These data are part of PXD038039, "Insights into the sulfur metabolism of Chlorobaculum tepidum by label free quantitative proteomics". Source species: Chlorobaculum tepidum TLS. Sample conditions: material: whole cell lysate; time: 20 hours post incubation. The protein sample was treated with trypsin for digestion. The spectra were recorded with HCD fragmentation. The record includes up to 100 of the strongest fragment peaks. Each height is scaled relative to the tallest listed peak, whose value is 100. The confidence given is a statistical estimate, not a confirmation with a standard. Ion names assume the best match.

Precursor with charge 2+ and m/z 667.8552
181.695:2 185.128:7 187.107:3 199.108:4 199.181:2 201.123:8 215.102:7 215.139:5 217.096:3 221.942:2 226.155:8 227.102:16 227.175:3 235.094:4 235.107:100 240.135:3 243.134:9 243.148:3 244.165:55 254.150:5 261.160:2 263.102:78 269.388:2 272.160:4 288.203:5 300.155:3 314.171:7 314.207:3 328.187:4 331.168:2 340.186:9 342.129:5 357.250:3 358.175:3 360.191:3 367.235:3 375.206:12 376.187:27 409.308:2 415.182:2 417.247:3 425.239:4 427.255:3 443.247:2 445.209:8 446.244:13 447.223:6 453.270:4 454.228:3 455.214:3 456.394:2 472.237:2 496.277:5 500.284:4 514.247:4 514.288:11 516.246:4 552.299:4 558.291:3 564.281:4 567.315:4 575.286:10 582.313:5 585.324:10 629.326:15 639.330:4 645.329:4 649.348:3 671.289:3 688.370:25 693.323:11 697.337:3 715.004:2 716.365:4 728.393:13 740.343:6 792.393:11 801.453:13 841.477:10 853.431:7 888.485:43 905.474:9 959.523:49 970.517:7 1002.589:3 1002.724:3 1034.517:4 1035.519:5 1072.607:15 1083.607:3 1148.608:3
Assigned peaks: int(LA) (185.128), int(LI-CO) (199.181), int(SL) (201.123), int(IE-CO) (215.139), y2-H2O (226.155), int(LI) (227.175), a2 (235.107), int(IE) (243.134), y2 (244.165), int(LAS-H2O) (254.150), int(FL) (261.160), b2 (263.102), int(LAS) (272.160), int(IEA) (314.171), int(SLI) (314.207), b3-H2O (358.175), y3 (375.206), b3 (376.187), int(LIEA) (427.255), int(SLIE) (443.247), int(IEAM) (445.209), y4 (446.244), b4 (447.223), b5-H2O (516.246), y5 (575.286), b6-H2O (629.326), y6 (688.370), y7 (801.453), y8 (888.485), y9 (959.523), y10 (1072.607)
Interpretation: DFLASLIEAMPK (confidence 99%)
Molecular formula: C61H99N13O18S; Calculated mass: 1333.6952 Da; Matched intensity: 66%; Cleavages seen: 9 of 11; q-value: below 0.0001; Protein: Acetolactate synthase (ilvB, Q8KER5); Organism: Chlorobaculum tepidum; Precursor neutral mass: 1333.696 Da; Stretches of unproven order: D1-F2, P11-K12